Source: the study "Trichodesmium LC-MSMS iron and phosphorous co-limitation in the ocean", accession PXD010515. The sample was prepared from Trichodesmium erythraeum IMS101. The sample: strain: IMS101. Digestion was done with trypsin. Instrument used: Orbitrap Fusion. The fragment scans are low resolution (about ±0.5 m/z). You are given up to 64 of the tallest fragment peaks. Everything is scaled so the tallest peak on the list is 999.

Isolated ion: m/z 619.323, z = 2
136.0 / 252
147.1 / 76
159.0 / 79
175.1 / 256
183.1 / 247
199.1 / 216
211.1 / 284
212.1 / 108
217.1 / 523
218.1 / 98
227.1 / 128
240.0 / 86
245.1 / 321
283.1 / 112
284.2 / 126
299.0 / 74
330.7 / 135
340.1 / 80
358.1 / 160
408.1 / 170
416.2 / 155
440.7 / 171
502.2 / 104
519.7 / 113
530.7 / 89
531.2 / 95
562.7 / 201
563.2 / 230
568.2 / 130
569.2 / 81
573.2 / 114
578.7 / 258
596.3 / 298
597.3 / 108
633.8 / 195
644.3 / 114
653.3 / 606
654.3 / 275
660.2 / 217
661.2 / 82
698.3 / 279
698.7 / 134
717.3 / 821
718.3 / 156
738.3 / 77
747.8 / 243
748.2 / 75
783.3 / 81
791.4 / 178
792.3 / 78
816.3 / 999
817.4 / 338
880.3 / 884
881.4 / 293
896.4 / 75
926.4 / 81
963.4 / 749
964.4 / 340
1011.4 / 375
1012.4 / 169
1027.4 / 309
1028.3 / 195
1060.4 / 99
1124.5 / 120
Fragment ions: 175.1 = y1 +R, 416.2 = y4 +AAV, 563.2 = y5 +M(ox), 660.2 = y6 +P, 330.7 = y6^2+, 717.3 = y7 +G, 880.3 = y8 +Y, 440.7 = y8^2+, 1027.4 = y9 +F, 1124.5 = y10 +P, 562.7 = y10^2+, 211.1 = b2 +LP, 358.1 = b3 +F, 340.1 = b3-H2O, 183.1 = a2, 136.0 = Y immonium, 661.2 = y6 iso1, 718.3 = y7 iso1, 881.4 = y8 iso1, 1028.3 = y9 iso1
Sequence: LPFYGPM(ox)AAVR [0.99]
PTMs: oxidation on M7; Calculated monoisotopic mass: 1236.6325 Da; Bond coverage: 8 of 10; Protein: Polyribonucleotide nucleotidyltransferase (pnp, Q115K2); Position in protein: 141-151; Precursor neutral mass: 1236.631 Da